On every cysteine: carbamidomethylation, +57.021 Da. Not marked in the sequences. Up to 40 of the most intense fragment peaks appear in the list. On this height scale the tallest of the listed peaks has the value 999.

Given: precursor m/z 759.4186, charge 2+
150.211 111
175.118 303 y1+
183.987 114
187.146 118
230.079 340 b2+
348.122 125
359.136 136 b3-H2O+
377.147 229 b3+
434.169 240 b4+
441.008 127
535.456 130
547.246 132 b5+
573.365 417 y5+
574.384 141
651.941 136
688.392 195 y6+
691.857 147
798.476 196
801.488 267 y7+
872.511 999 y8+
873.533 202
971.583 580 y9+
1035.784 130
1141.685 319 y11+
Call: NDFGLVAIDTLLAR
P(correct): 99%
Chemical formula: C68H112N18O21
Calculated mass: 1516.8249 Da
Backbone bonds with an ion: 9 of 13
From protein: ESX-3 secretion system protein EccA3 (eccA3, P9WPI3)
Protein positions: 460-473

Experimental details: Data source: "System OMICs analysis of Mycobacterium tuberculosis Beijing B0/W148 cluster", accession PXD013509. Organism(s): Mycobacterium tuberculosis. Conditions of this sample: material: cells; medium: Middlebrook 7H9 with OADC; extract: whole-cell lysate, in-gel trypsin digest. Protease used: trypsin. The peptides were measured on Q Exactive.